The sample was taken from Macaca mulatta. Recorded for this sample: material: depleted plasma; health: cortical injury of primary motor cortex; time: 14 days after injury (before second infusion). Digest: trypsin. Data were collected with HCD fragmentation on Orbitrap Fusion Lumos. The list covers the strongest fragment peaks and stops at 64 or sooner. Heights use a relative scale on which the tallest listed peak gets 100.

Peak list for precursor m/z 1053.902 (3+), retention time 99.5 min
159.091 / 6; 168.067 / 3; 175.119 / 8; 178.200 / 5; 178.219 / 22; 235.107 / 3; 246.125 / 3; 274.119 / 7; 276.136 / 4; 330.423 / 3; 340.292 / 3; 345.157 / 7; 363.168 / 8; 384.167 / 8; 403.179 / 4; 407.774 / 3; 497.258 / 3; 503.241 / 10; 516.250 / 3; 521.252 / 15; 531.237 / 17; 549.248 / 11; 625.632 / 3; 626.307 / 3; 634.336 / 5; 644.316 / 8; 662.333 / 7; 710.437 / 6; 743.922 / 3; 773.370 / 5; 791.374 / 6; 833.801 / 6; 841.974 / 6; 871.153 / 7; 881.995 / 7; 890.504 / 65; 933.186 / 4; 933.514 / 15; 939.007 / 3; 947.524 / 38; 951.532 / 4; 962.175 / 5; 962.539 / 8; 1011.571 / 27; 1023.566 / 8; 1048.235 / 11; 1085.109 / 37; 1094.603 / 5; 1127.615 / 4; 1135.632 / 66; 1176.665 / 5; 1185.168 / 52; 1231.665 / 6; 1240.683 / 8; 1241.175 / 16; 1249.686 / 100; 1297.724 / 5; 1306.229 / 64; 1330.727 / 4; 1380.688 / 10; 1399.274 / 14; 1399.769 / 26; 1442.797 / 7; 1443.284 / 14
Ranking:
1. AGFSWIEVTFKNPPVRVHASPEHVVVTR	confident
PTMs: none
Chemical formula: C146H223N41O38
Monoisotopic mass: 3158.6778 Da
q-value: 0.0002
Identified fragments: y22²⁺ (1249.686), y20²⁺ (1135.632), y16²⁺ (890.504), y23²⁺ (1306.229), y21²⁺ (1185.168), y17²⁺ (947.524), y19²⁺ (1085.109), y18²⁺ (1011.571), y24²⁺ M+1 (1399.769), b5-H2O (531.237), y22-NH3²⁺ (1241.175), a5 (521.252), y24²⁺ (1399.274), b5 (549.248), precursor-NH3³⁺ (1048.235), b12 (1380.688), b6-H2O (644.316), y9 (1023.566), y22-H2O²⁺ (1240.683), b4 (363.168), y1 (175.119), b4-H2O (345.157), b6 (662.333), int(SW) (274.119), y25²⁺ (1442.797), y16-NH3²⁺ (881.995), y6 (710.437), Imm-W (159.091), y11 (1231.665), y15²⁺ (841.974), b7 (791.374), y21-NH3²⁺ (1176.665), a6 (634.336), y23-NH3²⁺ (1297.724), y10 (1094.603), b7-H2O (773.370), b3 (276.136), y12 (1330.727), int(SW-CO) (246.125), y17-NH3²⁺ (939.007), y13²⁺ (743.922), int(SWIE) (516.250), int(FS) (235.107)